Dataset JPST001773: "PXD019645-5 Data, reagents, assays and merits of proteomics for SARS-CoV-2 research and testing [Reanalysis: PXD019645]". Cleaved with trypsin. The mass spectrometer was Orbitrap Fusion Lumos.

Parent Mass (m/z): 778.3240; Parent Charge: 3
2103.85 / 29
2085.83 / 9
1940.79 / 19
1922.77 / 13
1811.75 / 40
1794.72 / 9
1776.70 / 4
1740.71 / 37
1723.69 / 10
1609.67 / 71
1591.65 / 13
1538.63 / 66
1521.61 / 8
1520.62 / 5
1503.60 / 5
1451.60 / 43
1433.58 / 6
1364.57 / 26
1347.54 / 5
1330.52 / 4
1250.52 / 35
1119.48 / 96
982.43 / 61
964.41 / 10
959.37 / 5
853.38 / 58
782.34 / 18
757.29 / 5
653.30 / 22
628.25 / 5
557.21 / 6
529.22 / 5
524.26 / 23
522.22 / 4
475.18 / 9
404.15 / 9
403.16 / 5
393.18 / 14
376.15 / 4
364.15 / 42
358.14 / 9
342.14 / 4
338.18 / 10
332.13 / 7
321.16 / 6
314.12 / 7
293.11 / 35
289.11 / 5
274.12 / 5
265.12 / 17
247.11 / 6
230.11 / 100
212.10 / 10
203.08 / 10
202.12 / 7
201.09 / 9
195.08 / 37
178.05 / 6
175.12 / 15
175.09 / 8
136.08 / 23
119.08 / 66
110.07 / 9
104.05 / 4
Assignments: 175.12 (y1), 338.18 (y2), 524.26 (y3), 653.30 (y4), 782.34 (y5), 853.38 (y6), 982.43 (y7), 1119.48 (y8), 1250.52 (y9), 1364.57 (y10), 1451.60 (y11), 1538.63 (y12), 1609.67 (y13), 1740.71 (y14), 1811.75 (y15), 1940.79 (y16), 2103.85 (y17), 230.11 (b2), 393.18 (b3), 522.22 (b4), 321.16 (y2-NH3), 964.41 (y7-H2O), 1347.54 (y10-NH3), 1433.58 (y11-H2O), 1520.62 (y12-H2O), 1521.61 (y12-NH3), 1591.65 (y13-H2O), 1723.69 (y14-NH3), 1794.72 (y15-NH3), 1922.77 (y16-H2O), 2085.83 (y17-H2O), 212.10 (b2-H2O), 376.15 (b3-NH3), 202.12 (a2), 175.09 (internal AM-CO), 201.09 (internal EA), 203.08 (internal AM), 265.12 (internal YE-CO), 274.12 (internal AMA), 289.11 (internal SSN), 293.11 (internal YE), 314.12 (internal EAM-H2O), 332.13 (internal EAM), 364.15 (internal YEA), 403.16 (internal EAMA), 104.05 (imm M), 110.07 (imm H), 136.08 (imm Y)
Peptide call: TQYEAMASSNMHEAEEWYR
Probability: 99%
Modified residues: none
Theoretical neutral mass: 2331.9525 Da
Explained intensity: 86%
Bond coverage: 17 of 18
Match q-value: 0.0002